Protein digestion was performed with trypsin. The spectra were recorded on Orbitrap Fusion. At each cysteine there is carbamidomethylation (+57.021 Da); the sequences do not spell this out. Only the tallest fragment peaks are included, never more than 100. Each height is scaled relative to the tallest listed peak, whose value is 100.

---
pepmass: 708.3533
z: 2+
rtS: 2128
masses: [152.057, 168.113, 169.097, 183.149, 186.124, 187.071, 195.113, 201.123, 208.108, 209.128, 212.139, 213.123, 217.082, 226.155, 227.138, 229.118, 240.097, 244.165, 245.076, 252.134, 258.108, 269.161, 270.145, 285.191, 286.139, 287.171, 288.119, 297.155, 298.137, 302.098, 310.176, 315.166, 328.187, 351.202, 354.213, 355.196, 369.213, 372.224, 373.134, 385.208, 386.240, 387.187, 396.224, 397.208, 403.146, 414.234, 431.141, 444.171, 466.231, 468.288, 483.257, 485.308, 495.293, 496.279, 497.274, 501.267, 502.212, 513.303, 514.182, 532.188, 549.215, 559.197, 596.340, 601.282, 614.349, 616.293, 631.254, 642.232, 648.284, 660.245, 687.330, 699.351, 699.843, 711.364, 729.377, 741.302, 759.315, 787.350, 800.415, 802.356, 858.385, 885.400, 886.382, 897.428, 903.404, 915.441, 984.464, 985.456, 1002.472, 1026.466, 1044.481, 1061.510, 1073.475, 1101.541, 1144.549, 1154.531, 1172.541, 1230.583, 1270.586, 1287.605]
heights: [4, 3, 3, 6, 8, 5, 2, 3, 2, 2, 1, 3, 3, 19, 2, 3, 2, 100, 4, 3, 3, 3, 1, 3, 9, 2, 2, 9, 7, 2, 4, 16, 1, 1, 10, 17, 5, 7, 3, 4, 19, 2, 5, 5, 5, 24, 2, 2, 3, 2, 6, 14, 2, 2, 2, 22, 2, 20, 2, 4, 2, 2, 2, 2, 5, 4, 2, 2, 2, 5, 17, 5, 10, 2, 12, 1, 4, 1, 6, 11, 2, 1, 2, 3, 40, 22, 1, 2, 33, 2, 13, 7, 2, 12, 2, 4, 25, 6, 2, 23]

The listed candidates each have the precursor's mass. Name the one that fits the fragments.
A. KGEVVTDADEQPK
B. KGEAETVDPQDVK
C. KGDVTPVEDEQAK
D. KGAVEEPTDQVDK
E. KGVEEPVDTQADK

Answer: A
The counts of b and y ions that match are 21 for A, 7 for B, 5 for C, 4 for D and 6 for E.

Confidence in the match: 0.99
Explained peaks: {"168.11": "b2-18", "169.10": "b2-17", "186.12": "b2", "187.07": "internal GE", "201.12": "internal VT", "217.08": "internal TD", "226.16": "y2-18", "227.14": "y2-17", "229.12": "internal EV", "240.10": "internal EQ-18", "244.17": "y2", "245.08": "internal DE", "258.11": "internal EQ", "286.14": "internal GEV", "287.17": "a3", "288.12": "internal TDA", "297.16": "b3-18", "298.14": "b3-17", "302.10": "internal DAD", "310.18": "internal EVV-18", "315.17": "b3", "328.19": "internal EVV", "354.21": "y3-18", "355.20": "y3-17", "372.22": "y3", "373.13": "internal DEQ", "385.21": "internal GEVV", "386.24": "a4", "387.19": "internal VTDA", "396.22": "b4-18", "397.21": "b4-17", "403.15": "internal TDAD", "414.23": "b4", "431.14": "internal DADE", "444.17": "internal ADEQ", "483.26": "y4-18", "485.31": "a5", "495.29": "b5-18", "496.28": "b5-17", "501.27": "y4", "513.30": "b5", "596.34": "b6-18", "614.35": "b6", "616.29": "y5", "687.33": "y6", "699.35": "parent-18^2", "699.84": "parent-17^2", "711.36": "b7-18", "729.38": "b7", "800.42": "b8", "802.36": "y7", "885.40": "y8-18", "886.38": "y8-17", "897.43": "b9-18", "903.40": "y8", "915.44": "b9", "984.46": "y9-18", "1002.47": "y9", "1026.47": "b10-18", "1044.48": "b10", "1101.54": "y10", "1144.55": "a11", "1154.53": "b11-18", "1172.54": "b11", "1230.58": "y11", "1270.59": "y12-17", "1287.61": "y12"}